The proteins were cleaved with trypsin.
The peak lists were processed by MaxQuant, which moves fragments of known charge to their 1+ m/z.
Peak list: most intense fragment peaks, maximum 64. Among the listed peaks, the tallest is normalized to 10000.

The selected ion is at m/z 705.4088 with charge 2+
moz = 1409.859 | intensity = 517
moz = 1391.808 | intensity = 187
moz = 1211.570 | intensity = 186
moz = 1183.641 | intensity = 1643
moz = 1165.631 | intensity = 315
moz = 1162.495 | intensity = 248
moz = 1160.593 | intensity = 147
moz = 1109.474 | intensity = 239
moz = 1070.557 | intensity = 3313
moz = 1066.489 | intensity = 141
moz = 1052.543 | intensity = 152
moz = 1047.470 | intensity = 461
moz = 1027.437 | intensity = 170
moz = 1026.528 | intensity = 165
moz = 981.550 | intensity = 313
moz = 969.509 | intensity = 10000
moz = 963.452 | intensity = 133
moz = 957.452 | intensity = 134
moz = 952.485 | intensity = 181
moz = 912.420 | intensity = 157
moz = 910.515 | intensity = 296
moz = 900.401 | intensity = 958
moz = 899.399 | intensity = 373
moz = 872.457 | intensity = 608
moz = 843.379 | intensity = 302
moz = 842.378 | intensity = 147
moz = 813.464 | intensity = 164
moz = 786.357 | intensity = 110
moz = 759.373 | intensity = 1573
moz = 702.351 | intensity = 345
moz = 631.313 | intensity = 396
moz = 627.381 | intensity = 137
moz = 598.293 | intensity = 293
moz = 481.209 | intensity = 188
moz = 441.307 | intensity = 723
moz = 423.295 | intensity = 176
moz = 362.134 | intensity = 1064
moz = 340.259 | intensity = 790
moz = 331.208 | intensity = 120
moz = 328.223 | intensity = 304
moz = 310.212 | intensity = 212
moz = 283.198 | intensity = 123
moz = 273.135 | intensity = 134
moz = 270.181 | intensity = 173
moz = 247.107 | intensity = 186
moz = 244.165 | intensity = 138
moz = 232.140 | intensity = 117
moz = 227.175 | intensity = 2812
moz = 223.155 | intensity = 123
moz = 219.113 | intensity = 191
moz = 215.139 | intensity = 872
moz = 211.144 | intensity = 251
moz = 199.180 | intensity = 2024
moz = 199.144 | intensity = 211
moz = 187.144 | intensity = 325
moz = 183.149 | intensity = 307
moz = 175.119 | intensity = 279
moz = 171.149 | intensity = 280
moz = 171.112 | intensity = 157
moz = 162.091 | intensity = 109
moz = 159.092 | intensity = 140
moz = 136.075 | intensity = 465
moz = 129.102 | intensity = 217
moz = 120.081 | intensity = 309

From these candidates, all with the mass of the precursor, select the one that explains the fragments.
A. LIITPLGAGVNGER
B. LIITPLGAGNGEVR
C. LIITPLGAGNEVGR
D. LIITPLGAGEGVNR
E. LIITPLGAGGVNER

C. The counts of b and y ions that match are 11 for A, 11 for B, 13 for C, 11 for D and 11 for E.

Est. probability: 99%
Labelled peaks: 171.112 -> int. LG, 175.119 -> y1, 183.149 -> int. PL-CO, 187.144 -> int. IT-CO, 199.180 -> a2, 211.144 -> int. PL, 215.139 -> int. IT, 227.175 -> b2, 232.140 -> y2, 310.212 -> int. IIT-H2O, 328.223 -> int. IIT, 331.208 -> y3, 340.259 -> b3, 423.295 -> b4-H2O, 441.307 -> b4, 631.313 -> y6, 702.351 -> y7, 759.373 -> y8, 872.457 -> y9, 952.485 -> y10-NH3, 969.509 -> y10, 1052.543 -> y11-H2O, 1070.557 -> y11, 1165.631 -> y12-H2O, 1183.641 -> y12